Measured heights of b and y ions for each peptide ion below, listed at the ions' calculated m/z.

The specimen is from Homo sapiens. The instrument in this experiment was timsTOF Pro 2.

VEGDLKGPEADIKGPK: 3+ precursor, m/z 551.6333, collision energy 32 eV
229.118	7	b2
244.166	5	y2
301.187	12	y3
364.719	12	y7 2+
429.282	5	y4
506.277	15	y10 2+
514.251	5	b5
542.366	5	y5
570.325	11	y11 2+
626.867	13	y12 2+
657.393	10	y6
699.367	9	b7
705.367	7	b14 2+
712.891	26	y14 2+
728.430	9	y7
777.412	100	y15 2+
857.473	7	y8
954.525	9	y9
1011.547	9	y10
1139.642	5	y11

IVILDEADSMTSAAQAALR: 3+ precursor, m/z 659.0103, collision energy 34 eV
288.203	50	y2
359.240	38	y3
430.277	63	y4
439.328	56	b4
558.336	58	y5
629.373	45	y6
683.397	67	b6
700.410	74	y7
787.442	60	y8
869.461	17	b8
888.490	100	y9
956.494	49	b9
1019.530	54	y10

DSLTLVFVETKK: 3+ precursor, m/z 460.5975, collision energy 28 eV
376.255	73	y3
417.198	80	b4
505.298	65	y4
530.282	57	b5
604.366	100	y5
751.435	57	y6
850.503	49	y7
963.587	53	y8

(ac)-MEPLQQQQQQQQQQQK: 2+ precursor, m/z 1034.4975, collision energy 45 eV
275.171	73	y2
400.154	63	b3
403.230	45	y3
513.238	59	b4
531.289	83	y4
641.296	79	b5
659.347	100	y5
769.355	26	b6
787.406	32	y6
897.413	49	b7
915.464	65	y7
1025.472	71	b8
1043.523	49	y8
1153.531	47	b9
1171.581	23	y9
1299.640	56	y10

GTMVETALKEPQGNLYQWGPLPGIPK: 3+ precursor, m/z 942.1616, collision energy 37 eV
244.166	36	y2
357.250	39	y3
389.185	39	b4
414.271	54	y4
511.324	100	y5
518.228	31	b5
546.814	49	y10 2+
619.276	46	b6
628.345	45	y11 2+
690.313	34	b7
721.461	33	y7
728.859	56	b14 2+
778.482	63	y8
785.401	68	b15 2+
803.397	44	b8
866.932	39	b16 2+
882.975	48	y16 2+
930.962	49	b17 2+
931.492	57	b9
947.497	58	y17 2+
964.561	52	y9
1011.544	43	y18 2+
1052.512	50	b19 2+
1060.534	38	b10
1068.086	38	y19 2+
1092.620	22	y10
1103.605	44	y20 2+
1154.128	42	y21 2+
1157.587	60	b11
1255.683	24	y11
1291.160	45	b24 2+
1368.767	25	y12

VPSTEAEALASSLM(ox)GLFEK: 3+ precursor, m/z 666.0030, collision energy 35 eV
585.288	48	b6
593.329	77	y5
785.368	59	b8
853.449	100	y7
898.452	67	b9
940.481	80	y8
969.489	51	b10
1027.513	42	y9

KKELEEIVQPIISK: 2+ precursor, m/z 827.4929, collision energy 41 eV
234.145	100	y2
257.197	29	b2
347.229	43	y3
386.240	52	b3
499.324	73	b4
557.366	71	y5
628.366	45	b5
685.424	56	y6
757.409	74	b6
784.493	48	y7
870.493	70	b7
897.577	42	y8
969.562	32	b8
1026.619	31	y9
1097.620	30	b9
1155.662	35	y10
1268.746	24	y11
1397.789	46	y12

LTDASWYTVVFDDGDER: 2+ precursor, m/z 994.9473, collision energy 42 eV
401.203	44	b4
476.210	100	y4
488.235	40	b5
591.237	49	y5
674.314	58	b6
706.264	64	y6
837.378	53	b7
853.332	42	y7
952.401	51	y8
1037.494	41	b9
1051.469	39	y9
1152.517	57	y10
1315.580	43	y11